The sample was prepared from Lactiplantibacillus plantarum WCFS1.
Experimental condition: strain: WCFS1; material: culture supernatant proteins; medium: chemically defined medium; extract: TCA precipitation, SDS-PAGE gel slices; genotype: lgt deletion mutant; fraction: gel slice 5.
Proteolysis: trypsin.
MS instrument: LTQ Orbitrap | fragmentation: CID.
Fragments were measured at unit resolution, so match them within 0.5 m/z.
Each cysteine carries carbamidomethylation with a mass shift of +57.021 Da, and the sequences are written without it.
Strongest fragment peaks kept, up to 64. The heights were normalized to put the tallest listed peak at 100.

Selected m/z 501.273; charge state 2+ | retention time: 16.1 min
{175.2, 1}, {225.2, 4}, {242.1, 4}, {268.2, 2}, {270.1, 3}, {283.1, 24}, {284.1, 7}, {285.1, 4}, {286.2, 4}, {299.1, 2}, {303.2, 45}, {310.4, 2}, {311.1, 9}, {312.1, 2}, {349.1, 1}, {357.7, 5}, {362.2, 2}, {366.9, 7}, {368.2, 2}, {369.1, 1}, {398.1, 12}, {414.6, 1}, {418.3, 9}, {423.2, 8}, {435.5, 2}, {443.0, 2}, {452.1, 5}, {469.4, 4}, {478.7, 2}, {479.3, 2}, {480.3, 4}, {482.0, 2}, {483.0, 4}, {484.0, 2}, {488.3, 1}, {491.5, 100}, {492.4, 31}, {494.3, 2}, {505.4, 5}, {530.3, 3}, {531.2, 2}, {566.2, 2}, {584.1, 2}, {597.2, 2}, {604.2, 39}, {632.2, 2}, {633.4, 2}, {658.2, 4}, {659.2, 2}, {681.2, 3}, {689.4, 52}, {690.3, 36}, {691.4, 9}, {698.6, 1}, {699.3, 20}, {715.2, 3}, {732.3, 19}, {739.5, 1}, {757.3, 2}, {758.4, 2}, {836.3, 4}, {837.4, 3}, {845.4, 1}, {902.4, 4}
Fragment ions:
303.2,y2
418.3,y3
505.4,y4
604.2,y5
732.3,y6
423.2,y7++
902.4,y8
270.1,b3
398.1,b4
584.1,b6
699.3,b7
286.2,y2-NH3
715.2,y6-NH3
480.3,b5-NH3
242.1,a3
Best hit: VGLQVSDQR
Posterior probability: 0.99
Modifications: none
Chemical formula: C41H72N14O15
Intensity explained: 33%
Bonds covered: 7 of 8
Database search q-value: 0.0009
Protein's organism: Lactiplantibacillus plantarum